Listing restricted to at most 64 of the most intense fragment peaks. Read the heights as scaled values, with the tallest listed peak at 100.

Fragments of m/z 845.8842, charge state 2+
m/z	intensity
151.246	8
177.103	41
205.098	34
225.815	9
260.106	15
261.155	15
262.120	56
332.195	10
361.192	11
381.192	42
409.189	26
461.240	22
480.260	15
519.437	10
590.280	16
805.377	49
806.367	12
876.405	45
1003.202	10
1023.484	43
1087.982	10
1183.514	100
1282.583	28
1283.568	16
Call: GFGFVC[+57.0215]FASQEEANK
Match confidence: almost certain, 99%
Mods: carbamidomethylation on C6
Elemental formula: C75H107N19O24S
Calculated mass: 1689.7457 Da
Mass error: +4.8 ppm
Intensity explained: 84%
Bonds covered: 11 of 14
Precursor neutral mass: 1689.754 Da
Annotation:
177.103 → a2
205.098 → b2
260.106 → internal VC[+57.0215]
261.155 → y2
262.120 → b3
332.195 → y3
381.192 → a4
409.189 → b4
461.240 → y4
590.280 → y5
805.377 → y7
876.405 → y8
1023.484 → y9
1183.514 → y10
1282.583 → y11

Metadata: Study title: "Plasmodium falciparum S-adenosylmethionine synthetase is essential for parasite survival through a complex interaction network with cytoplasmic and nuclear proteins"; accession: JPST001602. The sample: organism: Plasmodium falciparum; strain: NF54; extract: streptavidin pull-down of biotinylated proteins; method: nanoLC-MS/MS Orbitrap Exploris 480 DDA positive mode. Enzymatic digestion was performed using trypsin. Ions fragmented via HCD.